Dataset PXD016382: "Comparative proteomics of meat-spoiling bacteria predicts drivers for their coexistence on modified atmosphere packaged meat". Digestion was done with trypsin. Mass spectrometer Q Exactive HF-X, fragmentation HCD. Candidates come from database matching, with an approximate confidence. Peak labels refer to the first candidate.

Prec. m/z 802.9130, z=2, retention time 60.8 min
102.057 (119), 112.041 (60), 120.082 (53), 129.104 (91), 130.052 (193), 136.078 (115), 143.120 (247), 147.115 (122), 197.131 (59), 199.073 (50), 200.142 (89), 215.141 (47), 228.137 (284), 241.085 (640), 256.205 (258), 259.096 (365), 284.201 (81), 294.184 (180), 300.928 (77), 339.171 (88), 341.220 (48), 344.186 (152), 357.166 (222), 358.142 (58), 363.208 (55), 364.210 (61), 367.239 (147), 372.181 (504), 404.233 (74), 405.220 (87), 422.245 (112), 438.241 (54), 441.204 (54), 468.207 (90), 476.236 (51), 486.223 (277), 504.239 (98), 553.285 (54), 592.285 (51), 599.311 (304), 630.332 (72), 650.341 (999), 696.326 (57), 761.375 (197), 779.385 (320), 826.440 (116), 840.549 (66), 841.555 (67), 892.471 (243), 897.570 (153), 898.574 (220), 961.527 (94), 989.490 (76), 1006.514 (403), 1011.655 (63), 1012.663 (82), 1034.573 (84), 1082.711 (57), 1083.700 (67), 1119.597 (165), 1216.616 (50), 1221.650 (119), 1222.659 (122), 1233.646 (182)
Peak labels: y1 +K at 147.115, y2 +F at 294.184, y3 +Q at 422.245, y4 +M at 553.285, y5 +P at 650.341, y6 +E at 779.385, y7 +I at 892.471, y8 +N at 1006.514, y9 +L at 1119.597, y10 +N at 1233.646, b1 +[Acetyl]-S at 130.052, b2 +E at 259.096, b3 +L at 372.181, b4 +N at 486.223, b5 +L at 599.311, b7 +NI at 826.440, y1-H2O at 129.104, y3-H2O at 404.233, y3-NH3 at 405.220, y6-H2O at 761.375, y8-NH3 at 989.490, y10-NH3 at 1216.616, b2-H2O at 241.085, b6-NH3 at 696.326, a1 at 102.057, a3 at 344.186, internal LN-CO at 200.142, internal LN at 228.137, internal LNL at 341.220, internal PMQ at 357.166, imm F at 120.082
Best candidate: [Acetyl]-SELNLNIEPMQFK
Probability: 99%
Formula: C71H113N17O23S
Bonds covered: 12 of 12